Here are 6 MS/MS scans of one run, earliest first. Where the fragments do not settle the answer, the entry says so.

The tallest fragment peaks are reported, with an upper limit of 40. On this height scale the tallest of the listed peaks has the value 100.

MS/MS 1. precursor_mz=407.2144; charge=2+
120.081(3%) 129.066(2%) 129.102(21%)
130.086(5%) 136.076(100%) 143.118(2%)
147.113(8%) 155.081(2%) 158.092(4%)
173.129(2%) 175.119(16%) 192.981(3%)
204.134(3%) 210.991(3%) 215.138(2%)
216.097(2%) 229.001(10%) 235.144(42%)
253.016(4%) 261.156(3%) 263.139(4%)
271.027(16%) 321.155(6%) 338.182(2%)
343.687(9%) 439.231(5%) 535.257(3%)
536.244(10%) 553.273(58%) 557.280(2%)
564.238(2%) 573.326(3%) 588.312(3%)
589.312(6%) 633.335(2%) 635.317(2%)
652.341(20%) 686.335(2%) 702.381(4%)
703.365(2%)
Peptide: no confident match

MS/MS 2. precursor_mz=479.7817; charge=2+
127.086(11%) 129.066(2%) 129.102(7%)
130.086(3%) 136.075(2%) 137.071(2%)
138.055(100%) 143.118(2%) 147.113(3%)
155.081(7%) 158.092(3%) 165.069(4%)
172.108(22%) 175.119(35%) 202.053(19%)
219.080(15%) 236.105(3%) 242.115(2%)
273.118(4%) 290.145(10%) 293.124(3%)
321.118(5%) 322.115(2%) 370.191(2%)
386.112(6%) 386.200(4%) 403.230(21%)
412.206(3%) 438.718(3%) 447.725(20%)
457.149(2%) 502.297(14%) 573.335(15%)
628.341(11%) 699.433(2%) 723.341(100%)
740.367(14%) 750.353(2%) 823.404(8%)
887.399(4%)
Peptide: none found

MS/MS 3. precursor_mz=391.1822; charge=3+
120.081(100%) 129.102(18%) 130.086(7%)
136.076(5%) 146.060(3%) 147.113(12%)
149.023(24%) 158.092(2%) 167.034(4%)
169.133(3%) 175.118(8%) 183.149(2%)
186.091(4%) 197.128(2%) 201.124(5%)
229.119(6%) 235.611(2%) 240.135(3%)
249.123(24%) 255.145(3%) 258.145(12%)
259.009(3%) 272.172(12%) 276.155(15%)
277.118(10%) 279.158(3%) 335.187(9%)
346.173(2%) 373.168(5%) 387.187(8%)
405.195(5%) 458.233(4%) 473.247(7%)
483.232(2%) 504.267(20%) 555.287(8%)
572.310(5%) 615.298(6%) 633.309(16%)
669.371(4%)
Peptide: unidentified

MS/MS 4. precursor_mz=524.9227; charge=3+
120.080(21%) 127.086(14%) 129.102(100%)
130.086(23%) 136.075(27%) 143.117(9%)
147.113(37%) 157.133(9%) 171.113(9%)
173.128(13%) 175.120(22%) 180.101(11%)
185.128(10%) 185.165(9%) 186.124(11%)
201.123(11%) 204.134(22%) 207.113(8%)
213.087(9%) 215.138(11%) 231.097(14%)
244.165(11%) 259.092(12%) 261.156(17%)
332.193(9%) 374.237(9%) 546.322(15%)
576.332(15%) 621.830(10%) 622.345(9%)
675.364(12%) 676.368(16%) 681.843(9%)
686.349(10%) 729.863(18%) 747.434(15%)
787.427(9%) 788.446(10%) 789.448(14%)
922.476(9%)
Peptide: unidentified

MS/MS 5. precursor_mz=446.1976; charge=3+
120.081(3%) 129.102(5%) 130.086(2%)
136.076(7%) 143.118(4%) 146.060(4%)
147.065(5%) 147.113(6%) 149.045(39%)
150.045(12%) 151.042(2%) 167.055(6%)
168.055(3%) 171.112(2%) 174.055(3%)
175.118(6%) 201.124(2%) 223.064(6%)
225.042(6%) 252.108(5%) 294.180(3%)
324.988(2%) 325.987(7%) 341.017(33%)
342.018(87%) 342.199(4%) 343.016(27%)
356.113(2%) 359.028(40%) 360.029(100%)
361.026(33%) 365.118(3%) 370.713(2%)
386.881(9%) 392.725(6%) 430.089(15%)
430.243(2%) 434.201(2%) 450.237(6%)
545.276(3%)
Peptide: none found

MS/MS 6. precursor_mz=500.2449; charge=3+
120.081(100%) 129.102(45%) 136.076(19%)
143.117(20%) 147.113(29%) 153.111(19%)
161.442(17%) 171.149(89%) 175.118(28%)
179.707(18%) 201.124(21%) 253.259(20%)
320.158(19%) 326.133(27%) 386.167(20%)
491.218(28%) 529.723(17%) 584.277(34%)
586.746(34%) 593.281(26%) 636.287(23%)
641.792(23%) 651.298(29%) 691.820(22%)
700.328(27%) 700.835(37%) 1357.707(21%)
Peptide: no confident match

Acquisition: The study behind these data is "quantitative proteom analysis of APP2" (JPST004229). The biological material was derived from Arabidopsis thaliana. Proteins were subjected to digestion with trypsin. Spectra were recorded on Orbitrap Exploris 480 using HCD fragmentation.